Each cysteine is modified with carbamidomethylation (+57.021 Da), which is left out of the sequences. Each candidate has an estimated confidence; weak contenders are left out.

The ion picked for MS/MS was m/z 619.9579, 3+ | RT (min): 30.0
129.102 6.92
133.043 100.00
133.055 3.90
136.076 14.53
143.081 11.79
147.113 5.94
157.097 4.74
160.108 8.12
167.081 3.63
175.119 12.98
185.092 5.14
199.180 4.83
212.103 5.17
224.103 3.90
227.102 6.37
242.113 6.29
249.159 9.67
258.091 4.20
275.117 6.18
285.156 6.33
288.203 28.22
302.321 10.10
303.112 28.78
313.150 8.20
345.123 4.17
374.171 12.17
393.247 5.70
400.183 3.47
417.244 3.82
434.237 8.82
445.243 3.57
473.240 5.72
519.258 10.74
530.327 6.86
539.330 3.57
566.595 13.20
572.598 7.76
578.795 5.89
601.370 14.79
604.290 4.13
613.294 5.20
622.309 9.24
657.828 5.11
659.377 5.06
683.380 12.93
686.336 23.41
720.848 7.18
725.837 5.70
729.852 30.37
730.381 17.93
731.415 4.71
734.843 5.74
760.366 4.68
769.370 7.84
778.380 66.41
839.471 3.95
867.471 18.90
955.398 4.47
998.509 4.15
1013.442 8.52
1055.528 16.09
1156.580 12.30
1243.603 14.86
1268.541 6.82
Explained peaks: y1 +R = 175.119 | y2 +L = 288.203 | y3 +E = 417.244 | y4 +L = 530.327 | y5 +A = 601.370 | y7 +HE = 867.471 | y7(2+) = 434.237 | y8 +M = 998.509 | y9 +G = 1055.528 | y10 +T = 1156.580 | y10(2+) = 578.795 | y11 +S = 1243.603 | y11(2+) = 622.309 | y12(2+) +A = 657.828 | y13(2+) +G = 686.336 | y14(2+) +S = 729.852 | y15(2+) +P = 778.380 | y16(3+) +C = 572.598 | b2 +AA = 143.081 | b3 +C = 303.112 | y9-H2O(2+) = 519.258 | y11-H2O(2+) = 613.294 | y14-H2O(2+) = 720.848 | y15-H2O(2+) = 769.370 | a3 = 275.117 | internal PS-CO = 157.097 | internal PS-H2O = 167.081 | internal PS = 185.092 | internal PSG-H2O = 224.103 | internal PSG = 242.113 | internal CP = 258.091 | internal PSGA = 313.150 | internal CPS = 345.123 | internal PSGAS = 400.183 | imm. C(cam) = 133.043
Sequences that fit:
  AACPSGASTGMHEALELR - 0.99
Modified residues: only the fixed ones
Precursor mass error: +0.5 ppm
Explained intensity: 71%
Bonds covered: 15 of 17
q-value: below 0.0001
From protein: phosphopyruvate hydratase (QR46_0277, A0A132P053)
Protein positions: 37-54
Organism: Giardia duodenalis
Stretches of unproven order: H12-E13

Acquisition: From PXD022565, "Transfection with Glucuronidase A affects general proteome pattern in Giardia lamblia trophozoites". Biological source: Giardia duodenalis assemblage B. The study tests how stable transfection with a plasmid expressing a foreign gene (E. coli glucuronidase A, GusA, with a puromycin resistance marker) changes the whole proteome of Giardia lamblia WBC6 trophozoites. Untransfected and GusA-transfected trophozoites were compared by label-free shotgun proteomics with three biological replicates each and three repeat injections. Trophozoite pellets lysed in 8 M urea, reduced, alkylated, acetone precipitated, trypsin digested; 500 ng injected in triplicate on EASY-nLC 1000 C18 60 min gradient, Q Exactive HF, top-15 data-dependent acquisition. Experimental condition: strain: WBC6; material: trophozoites; genotype: wild type (untransfected); medium: modified TYI-S-33. Digestion of the proteins employed trypsin. Spectra were acquired by HCD fragmentation; the instrument was Q Exactive HF.